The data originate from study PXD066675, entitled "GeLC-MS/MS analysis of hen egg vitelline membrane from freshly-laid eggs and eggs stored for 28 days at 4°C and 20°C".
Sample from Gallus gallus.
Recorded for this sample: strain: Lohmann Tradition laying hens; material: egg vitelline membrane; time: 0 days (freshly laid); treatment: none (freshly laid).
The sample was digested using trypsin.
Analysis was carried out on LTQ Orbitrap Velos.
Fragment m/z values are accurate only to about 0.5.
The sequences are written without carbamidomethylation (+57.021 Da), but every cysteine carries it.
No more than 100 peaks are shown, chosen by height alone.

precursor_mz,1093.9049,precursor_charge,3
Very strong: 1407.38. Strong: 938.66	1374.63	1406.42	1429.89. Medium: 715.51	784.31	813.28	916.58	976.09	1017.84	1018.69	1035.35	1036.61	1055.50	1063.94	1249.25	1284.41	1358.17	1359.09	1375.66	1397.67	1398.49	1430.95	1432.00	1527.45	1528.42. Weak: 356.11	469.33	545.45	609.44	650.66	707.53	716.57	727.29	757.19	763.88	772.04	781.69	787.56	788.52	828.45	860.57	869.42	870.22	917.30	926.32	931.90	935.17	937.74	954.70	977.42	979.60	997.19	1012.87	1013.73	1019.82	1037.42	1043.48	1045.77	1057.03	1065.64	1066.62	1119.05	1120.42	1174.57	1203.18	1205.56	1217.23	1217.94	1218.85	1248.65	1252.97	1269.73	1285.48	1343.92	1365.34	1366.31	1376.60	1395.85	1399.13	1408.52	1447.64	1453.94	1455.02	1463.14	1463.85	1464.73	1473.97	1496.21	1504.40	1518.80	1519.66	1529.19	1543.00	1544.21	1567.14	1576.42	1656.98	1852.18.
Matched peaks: y6 = 787.56, y12 = 1429.89, y12++ = 715.51, y14++ +LL = 828.45, y25++ = 1406.42, y27++ +EL = 1527.45, y27+++ = 1018.69, b3 +ILE = 356.11, b4 +L = 469.33, b7 +PFA = 784.31, b10 +SGD[Cation:Na] = 1065.64, y25-NH3++ or y25-H2O++ = 1397.67, y12 M+1 = 1430.95
Call: ILELPFASGDLSM[Oxidation]LVLLPDEVSDLERIEK, carrying a sodium ion in place of a proton (+21.982 Da) at an undetermined site
Estimated probability: 90%
Observed mass: 3278.693 Da